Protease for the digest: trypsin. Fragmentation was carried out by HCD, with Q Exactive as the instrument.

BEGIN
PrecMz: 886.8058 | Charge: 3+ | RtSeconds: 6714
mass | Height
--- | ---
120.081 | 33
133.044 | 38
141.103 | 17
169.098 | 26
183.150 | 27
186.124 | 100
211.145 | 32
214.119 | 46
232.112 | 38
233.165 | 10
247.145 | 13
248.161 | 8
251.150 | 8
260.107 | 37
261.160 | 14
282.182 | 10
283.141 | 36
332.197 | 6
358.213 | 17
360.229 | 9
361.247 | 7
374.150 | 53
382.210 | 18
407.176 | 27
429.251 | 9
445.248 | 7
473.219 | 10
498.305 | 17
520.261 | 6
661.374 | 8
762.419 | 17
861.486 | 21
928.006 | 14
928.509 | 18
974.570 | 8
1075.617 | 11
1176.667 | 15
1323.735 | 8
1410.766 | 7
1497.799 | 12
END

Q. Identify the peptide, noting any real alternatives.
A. NVC[Carbamidomethyl]VFLAPLFSSFTTIVTYHLTK
ID confidence: 0.99

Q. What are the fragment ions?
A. [(120.081, "imm(F)"), (133.044, "imm(C(cam))"), (141.103, "int(AP-CO)"), (169.098, "int(AP)"), (183.150, "int(PL-CO)"), (186.124, "a2"), (211.145, "int(PL)"), (214.119, "b2"), (232.112, "int(VC[Carbamidomethyl]-CO)"), (233.165, "int(FL-CO)"), (247.145, "int(VF)"), (248.161, "y2"), (251.150, "int(HL)"), (260.107, "int(VC[Carbamidomethyl])"), (261.160, "int(FL)"), (282.182, "int(LAP)"), (332.197, "int(FLA)"), (358.213, "int(PLF)"), (360.229, "int(VFL)"), (361.247, "y3"), (374.150, "b3"), (407.176, "int(C[Carbamidomethyl]VF)"), (429.251, "int(FLAP)"), (445.248, "int(PLFS)"), (473.219, "b4"), (498.305, "y4"), (520.261, "int(C[Carbamidomethyl]VFL)"), (661.374, "y5"), (762.419, "y6"), (861.486, "y7"), (928.006, "y16²⁺"), (928.509, "y16²⁺ iso1"), (974.570, "y8"), (1075.617, "y9"), (1176.667, "y10"), (1323.735, "y11"), (1410.766, "y12"), (1497.799, "y13")]

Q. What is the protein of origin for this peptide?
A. Dolichyl-diphosphooligosaccharide--protein glycosyltransferase subunit STT3A (STT3A, P46977), residues 114 to 136.